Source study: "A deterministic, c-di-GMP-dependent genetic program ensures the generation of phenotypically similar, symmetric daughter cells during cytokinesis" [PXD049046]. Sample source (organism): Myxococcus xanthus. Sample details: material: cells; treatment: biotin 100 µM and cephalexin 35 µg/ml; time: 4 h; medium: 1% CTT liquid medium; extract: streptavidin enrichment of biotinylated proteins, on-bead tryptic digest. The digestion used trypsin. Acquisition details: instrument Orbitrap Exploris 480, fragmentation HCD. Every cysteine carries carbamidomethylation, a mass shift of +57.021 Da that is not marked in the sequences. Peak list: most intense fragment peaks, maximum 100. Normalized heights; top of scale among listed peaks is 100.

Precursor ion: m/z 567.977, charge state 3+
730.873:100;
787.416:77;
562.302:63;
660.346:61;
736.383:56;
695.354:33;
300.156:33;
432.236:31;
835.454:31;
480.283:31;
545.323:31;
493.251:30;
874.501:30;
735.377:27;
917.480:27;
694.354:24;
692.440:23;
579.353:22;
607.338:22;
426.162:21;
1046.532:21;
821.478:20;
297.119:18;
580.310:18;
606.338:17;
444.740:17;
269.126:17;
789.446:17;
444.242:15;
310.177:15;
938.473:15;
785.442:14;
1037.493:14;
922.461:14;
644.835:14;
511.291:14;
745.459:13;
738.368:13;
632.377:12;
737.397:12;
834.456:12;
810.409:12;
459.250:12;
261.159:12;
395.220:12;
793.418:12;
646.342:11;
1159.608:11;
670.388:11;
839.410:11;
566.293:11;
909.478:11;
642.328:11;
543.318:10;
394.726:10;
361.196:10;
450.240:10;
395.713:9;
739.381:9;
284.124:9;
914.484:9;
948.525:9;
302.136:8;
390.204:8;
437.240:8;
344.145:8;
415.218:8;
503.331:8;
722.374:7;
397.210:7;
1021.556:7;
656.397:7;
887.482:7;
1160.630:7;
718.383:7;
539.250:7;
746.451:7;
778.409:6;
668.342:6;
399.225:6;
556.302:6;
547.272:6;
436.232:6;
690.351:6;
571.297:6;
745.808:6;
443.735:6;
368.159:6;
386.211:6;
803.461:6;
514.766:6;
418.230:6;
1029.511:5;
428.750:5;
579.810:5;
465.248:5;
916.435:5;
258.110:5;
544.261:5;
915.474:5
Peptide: KLATELEEKDIAWR (0.99)
Modifications: none; Theoretical neutral mass: 1700.9097 Da; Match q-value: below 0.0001; Neutral mass: 1700.909 Da
Marked peaks: 284.12: internal ATE-H2O, 300.16: internal DIA, 302.14: internal ATE, 361.20: y(2), 386.21: y(6)-NH3(2+), 394.73: y(6)(2+), 415.22: internal LATE, 432.24: y(3), 450.24: y(7)-H2O(2+), 459.25: y(7)(2+), 514.77: y(8)-H2O(2+), 543.32: b(5), 545.32: y(4), 562.30: parent-NH3(3+), 571.30: y(9)-H2O(2+), 580.31: y(9)(2+), 642.33: y(5)-H2O, 644.84: y(10)(2+), 656.40: b(6), 660.35: y(5), 695.35: y(11)(2+), 730.87: y(12)(2+), 778.41: y(13)-H2O(2+), 785.44: b(7), 787.42: y(13)(2+), 914.48: b(8), 917.48: y(7), 1029.51: y(8)-NH3, 1046.53: y(8), 1159.61: y(9)